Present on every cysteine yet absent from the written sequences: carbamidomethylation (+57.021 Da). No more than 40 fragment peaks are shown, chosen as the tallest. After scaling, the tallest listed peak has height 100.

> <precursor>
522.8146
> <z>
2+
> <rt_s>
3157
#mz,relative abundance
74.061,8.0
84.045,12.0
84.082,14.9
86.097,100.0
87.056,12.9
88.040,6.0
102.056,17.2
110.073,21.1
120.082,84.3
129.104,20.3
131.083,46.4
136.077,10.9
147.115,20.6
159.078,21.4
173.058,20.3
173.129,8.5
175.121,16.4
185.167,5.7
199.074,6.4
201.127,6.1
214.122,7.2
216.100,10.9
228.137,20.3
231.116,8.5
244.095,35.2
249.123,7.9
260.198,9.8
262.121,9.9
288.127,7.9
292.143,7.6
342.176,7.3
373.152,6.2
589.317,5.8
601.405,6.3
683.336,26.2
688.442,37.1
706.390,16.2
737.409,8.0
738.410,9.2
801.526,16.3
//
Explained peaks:
74.06  Imm-T
86.10  Imm-L/I
88.04  a1
173.06  b2
175.12  y1
216.10  a3
244.10  b3
601.41  y5
688.44  y6
801.53  y7
Top hit: DGAISTIVLR
ID confidence: firm
Close rivals: none
Modified residues: none | Formula: C45H81N13O15 | Monoisotopic mass: 1043.5975 Da | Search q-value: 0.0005 | Protein's organism: Homo sapiens | Measured neutral mass: 1043.615 Da | Termini: one end was not made by the enzyme

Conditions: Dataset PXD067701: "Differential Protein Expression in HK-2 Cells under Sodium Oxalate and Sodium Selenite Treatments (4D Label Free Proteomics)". Taxon: Homo sapiens. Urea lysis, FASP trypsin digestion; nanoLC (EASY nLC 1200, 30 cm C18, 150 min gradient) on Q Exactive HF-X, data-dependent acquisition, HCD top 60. Sample conditions: strain: HK-2; material: cells. Proteolysis was carried out with trypsin. Fragmentation | HCD.